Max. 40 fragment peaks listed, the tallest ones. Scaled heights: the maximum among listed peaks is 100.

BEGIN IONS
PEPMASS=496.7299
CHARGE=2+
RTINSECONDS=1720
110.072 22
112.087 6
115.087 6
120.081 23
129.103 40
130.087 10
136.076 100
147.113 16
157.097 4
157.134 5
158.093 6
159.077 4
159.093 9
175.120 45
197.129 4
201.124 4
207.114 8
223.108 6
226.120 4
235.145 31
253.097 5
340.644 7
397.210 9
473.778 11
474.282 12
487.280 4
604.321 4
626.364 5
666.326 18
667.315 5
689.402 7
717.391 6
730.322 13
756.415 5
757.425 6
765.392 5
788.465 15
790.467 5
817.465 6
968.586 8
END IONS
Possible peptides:
1) YVWM(ox)SYK: fairly confident
Elemental formula: C48H65N9O12S | Monoisotopic mass: 991.4473 Da | Precursor mass error: -2.1 ppm | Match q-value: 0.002 | Neutral mass: 991.445 Da
Peak identities:
m/z 129.103: y1-H2O
m/z 130.087: y1-NH3
m/z 136.076: Imm-Y
m/z 147.113: y1
m/z 159.093: Imm-W
m/z 235.145: a2
m/z 397.210: y3
m/z 666.326: y5-CH4SO
m/z 730.322: y5
m/z 765.392: y6-CH4SO

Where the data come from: Proteolysis was carried out with trypsin. The peptide ions were fragmented by HCD.